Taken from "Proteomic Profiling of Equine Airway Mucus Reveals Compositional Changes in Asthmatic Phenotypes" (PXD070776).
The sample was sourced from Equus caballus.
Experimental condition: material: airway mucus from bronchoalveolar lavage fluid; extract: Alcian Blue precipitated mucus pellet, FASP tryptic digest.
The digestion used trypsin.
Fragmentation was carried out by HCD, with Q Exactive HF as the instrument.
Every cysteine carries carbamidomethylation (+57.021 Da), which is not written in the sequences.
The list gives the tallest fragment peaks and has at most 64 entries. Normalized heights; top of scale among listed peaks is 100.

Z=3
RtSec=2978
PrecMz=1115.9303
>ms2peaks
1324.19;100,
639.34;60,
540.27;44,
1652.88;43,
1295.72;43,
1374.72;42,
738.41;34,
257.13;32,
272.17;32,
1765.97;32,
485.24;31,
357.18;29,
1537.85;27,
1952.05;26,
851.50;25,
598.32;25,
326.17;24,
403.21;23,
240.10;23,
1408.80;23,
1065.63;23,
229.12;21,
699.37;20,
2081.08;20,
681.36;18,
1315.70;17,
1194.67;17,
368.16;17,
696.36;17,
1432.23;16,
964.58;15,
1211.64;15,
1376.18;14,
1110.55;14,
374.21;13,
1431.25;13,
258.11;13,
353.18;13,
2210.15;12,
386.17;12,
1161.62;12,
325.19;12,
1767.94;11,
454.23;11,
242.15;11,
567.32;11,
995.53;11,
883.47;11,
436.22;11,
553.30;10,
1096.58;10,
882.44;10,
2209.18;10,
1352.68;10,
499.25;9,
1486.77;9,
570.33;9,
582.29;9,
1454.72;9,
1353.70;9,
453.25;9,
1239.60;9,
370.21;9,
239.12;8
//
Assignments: 229.12 -> b2; 240.10 -> int(EQ-18); 242.15 -> int(QL); 257.13 -> int(QQ); 258.11 -> int(EQ); 272.17 -> y2; 326.17 -> int(PEV); 357.18 -> b3; 368.16 -> int(EQQ-18); 370.21 -> int(QQL); 386.17 -> int(EQQ); 403.21 -> y3; 485.24 -> b4; 499.25 -> int(EQQL); 540.27 -> y4; 567.32 -> int(PEVLQ); 570.33 -> a5; 598.32 -> b5; 639.34 -> y5; 681.36 -> b6-18; 696.36 -> int(PEVLQE); 699.37 -> b6; 738.41 -> y6; 851.50 -> y7; 964.58 -> y8; 1065.63 -> y9; 1161.62 -> y19^2; 1194.67 -> y10; 1295.72 -> y11; 1315.70 -> y22-17^2; 1324.19 -> y22^2; 1374.72 -> y23^2; 1408.80 -> y12; 1486.77 -> y25-17^2; 1537.85 -> y13; 1652.88 -> y14; 1765.97 -> y15; 1952.05 -> y16; 2081.08 -> y17
Hits:
  VEQQLTPEVLQEWLDELTETLLVVHMPR: high, 99%
Formula: C150H241N37O47S; Calculated monoisotopic mass: 3344.7326 Da; Mass error: +10.9 ppm; Share of listed intensity explained: 78%; Bond coverage: 22 of 27; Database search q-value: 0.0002; Source protein: Antithrombin-III (SERPINC1, A0A9L0S3J2); Position in protein: 389-416; Organism: Equus caballus; Order not fixed by the main ion series: V1-E2, P7-V9, L10-Q11, P27-R28